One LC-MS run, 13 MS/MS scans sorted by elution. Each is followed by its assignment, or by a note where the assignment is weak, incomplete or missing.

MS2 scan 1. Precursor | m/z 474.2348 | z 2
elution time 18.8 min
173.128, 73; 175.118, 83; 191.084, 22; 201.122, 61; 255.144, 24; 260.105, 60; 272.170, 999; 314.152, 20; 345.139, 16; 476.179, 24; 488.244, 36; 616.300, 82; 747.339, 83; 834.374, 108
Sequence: LSMQTDPR (confidence 98%)
Assigned peaks: 175.118 (y1), 272.170 (y2), 488.244 (y4), 616.300 (y5), 747.339 (y6), 834.374 (y7), 201.122 (b2), 255.144 (y2-NH3), 314.152 (b3-H2O), 173.128 (a2), 260.105 (internal MQ), 345.139 (internal QTD), 476.179 (internal MQTD)

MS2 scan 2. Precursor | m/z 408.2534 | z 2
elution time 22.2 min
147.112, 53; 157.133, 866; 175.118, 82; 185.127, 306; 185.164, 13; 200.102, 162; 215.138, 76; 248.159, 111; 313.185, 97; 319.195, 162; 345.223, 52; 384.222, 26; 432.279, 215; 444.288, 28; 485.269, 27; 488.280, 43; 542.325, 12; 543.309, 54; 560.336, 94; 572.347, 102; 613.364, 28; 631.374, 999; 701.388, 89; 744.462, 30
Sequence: ALAQLATK (confidence 99%)
Assigned peaks: 147.112 (y1), 248.159 (y2), 319.195 (y3), 432.279 (y4), 560.336 (y5), 631.374 (y6), 744.462 (y7), 185.127 (b2), 384.222 (b4), 542.325 (y5-H2O), 543.309 (y5-NH3), 613.364 (y6-H2O), 157.133 (a2), 200.102 (internal AQ), 313.185 (internal LAQ)

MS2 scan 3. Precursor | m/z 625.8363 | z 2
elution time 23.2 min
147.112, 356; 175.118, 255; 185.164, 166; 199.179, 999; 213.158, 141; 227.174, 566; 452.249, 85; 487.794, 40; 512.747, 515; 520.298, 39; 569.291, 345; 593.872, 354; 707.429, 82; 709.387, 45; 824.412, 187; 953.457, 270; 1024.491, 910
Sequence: LLAEDKESFAK (confidence 99%)
Assigned peaks: 147.112 (y1), 452.249 (y4), 709.387 (y6), 824.412 (y7), 953.457 (y8), 1024.491 (y9), 512.747 (y9^2), 569.291 (y10^2), 227.174 (b2), 199.179 (a2)

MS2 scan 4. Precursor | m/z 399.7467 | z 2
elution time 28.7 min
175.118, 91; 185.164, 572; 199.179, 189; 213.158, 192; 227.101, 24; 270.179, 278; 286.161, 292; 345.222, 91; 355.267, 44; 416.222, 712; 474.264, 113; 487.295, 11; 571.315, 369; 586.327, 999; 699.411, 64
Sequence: no reliable match

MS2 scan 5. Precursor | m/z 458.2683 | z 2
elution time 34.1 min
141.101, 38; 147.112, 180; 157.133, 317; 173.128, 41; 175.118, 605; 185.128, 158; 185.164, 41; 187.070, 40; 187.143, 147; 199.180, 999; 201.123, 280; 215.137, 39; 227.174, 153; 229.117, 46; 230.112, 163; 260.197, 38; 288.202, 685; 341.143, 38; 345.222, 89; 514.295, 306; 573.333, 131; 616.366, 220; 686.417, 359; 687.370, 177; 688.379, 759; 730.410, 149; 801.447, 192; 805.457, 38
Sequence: unknown

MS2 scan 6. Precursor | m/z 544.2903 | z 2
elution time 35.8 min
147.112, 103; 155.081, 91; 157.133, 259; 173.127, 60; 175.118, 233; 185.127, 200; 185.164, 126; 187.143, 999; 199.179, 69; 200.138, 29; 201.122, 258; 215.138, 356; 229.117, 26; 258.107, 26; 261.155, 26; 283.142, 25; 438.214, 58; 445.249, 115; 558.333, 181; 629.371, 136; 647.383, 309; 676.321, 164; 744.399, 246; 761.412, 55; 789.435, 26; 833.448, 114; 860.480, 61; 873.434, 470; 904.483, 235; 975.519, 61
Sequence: TLEDALAQAR (confidence 95%)
Assigned peaks: 175.118 (y1), 445.249 (y4), 558.333 (y5), 629.371 (y6), 744.399 (y7), 873.434 (y8), 215.138 (b2), 187.143 (a2), 157.133 (internal AL-CO), 185.127 (internal AL)

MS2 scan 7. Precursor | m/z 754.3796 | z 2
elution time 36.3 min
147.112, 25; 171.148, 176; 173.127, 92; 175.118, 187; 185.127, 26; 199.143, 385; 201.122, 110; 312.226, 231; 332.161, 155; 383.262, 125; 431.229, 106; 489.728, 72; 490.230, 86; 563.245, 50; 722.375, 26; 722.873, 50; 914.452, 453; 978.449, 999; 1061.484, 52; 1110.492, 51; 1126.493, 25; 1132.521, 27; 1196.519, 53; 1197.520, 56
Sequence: VVLAM[+15.9949]PETM[+15.9949]SLER (confidence 85%)
Assigned peaks: 175.118 (y1), 978.449 (y8), 489.728 (y8^2), 563.245 (y9^2), 1196.519 (y10), 199.143 (b2), 312.226 (b3), 383.262 (b4), 914.452 (y8-CH4SO), 1061.484 (y9-CH4SO), 1132.521 (y10-CH4SO), 171.148 (a2), 722.375 (parent-CH4SO^2), 173.127 (internal SL-CO), 185.127 (internal LA), 201.122 (internal SL), 332.161 (internal LAM[+15.9949]), 431.229 (internal VLAM[+15.9949]), 490.230 (y8^2 iso1), 1197.520 (y10 iso1)

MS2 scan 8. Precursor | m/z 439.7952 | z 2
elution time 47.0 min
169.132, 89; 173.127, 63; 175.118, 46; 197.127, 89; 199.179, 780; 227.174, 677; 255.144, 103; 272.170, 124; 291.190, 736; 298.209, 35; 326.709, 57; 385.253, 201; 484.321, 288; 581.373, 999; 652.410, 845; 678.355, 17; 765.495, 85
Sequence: LLAPVIPR (confidence 99%)
Assigned peaks: 175.118 (y1), 272.170 (y2), 385.253 (y3), 484.321 (y4), 581.373 (y5), 291.190 (y5^2), 652.410 (y6), 326.709 (y6^2), 765.495 (y7), 227.174 (b2), 298.209 (b3), 255.144 (y2-NH3), 199.179 (a2), 169.132 (internal PV-CO), 197.127 (internal PV)

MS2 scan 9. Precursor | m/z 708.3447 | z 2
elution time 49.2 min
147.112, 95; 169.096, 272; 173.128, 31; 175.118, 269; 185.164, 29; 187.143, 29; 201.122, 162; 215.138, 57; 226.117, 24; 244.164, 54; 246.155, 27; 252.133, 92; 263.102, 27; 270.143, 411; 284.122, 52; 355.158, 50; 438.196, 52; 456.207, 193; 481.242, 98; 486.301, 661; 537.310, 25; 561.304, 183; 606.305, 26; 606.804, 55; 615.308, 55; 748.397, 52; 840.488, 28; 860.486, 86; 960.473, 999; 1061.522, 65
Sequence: ADPATPDFDPLTR (confidence 99%)
Assigned peaks: 175.118 (y1), 486.301 (y4), 748.397 (y6), 960.473 (y8), 1061.522 (y9), 615.308 (y11^2), 284.122 (b3), 355.158 (b4), 456.207 (b5), 606.305 (y11-H2O^2), 438.196 (b5-H2O), 169.096 (internal PA), 187.143 (internal LT-CO), 215.138 (internal LT), 252.133 (internal PAT-H2O), 263.102 (internal DF), 270.143 (internal PAT)

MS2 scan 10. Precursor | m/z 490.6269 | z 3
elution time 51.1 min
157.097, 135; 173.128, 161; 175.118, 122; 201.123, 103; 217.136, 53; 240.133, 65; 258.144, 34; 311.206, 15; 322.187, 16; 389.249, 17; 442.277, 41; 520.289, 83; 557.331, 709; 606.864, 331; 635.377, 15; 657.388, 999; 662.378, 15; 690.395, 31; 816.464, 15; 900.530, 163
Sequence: GVTVGRPIGLMLTR (confidence 99%)
Assigned peaks: 175.118 (y1), 389.249 (y3), 520.289 (y4), 690.395 (y6), 900.530 (y8), 557.331 (y10^2), 606.864 (y11^2), 657.388 (y12^2), 157.097 (b2), 258.144 (b3), 240.133 (b3-H2O), 173.128 (internal VT-CO), 201.123 (internal VT)

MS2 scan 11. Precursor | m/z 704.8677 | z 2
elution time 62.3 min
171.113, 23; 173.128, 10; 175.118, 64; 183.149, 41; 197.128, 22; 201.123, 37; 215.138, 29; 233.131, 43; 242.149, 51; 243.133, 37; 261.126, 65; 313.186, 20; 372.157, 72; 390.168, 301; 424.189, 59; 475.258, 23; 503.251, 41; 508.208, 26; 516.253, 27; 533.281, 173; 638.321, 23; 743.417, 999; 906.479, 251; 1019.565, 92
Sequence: LEM[+15.9949]LYPLPFNR (confidence 98%)
Assigned peaks: 175.118 (y1), 533.281 (y4), 743.417 (y6), 906.479 (y7), 1019.565 (y8), 243.133 (b2), 390.168 (b3), 503.251 (b4), 516.253 (y4-NH3), 372.157 (b3-H2O), 215.138 (a2), 475.258 (a4), 233.131 (internal M[+15.9949]L-CO), 261.126 (internal M[+15.9949]L), 424.189 (internal M[+15.9949]LY)

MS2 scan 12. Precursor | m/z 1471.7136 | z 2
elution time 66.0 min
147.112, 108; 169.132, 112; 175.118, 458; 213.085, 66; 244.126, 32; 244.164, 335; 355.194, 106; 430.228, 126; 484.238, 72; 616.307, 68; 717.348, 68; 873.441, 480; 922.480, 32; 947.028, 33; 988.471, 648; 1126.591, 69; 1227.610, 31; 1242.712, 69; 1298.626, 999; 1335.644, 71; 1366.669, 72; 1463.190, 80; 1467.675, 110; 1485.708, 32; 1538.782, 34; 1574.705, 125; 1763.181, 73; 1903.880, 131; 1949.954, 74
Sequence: ELPVGTEVTLSEIEM[+15.9949]PNVDGVTWGEPK (confidence 90%)
Assigned peaks: 147.112 (y1), 244.164 (y2), 430.228 (y4), 616.307 (y5), 717.348 (y6), 873.441 (y8), 988.471 (y9), 1298.626 (y12), 1574.705 (y14), 1903.880 (y17), 1126.591 (b11), 355.194 (y3-H2O), 1463.190 (parent-NH3^2), 484.238 (internal PVGTE)

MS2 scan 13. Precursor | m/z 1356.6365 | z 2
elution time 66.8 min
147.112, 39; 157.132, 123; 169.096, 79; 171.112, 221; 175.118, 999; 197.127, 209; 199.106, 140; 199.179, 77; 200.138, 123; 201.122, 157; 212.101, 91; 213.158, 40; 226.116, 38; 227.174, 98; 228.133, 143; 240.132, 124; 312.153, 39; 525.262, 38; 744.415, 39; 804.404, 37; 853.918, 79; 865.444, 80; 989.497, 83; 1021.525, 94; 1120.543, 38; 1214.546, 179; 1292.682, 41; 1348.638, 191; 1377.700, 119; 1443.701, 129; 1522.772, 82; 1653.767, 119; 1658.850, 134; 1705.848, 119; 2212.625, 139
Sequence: no peptide assigned

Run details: The sample: organism: Homo sapiens; material: dental calculus (archaeological); extract: SP3 protein extraction, trypsin digest. Digestion was done with trypsin. The mass spectrometer used for acquisition was Q Exactive.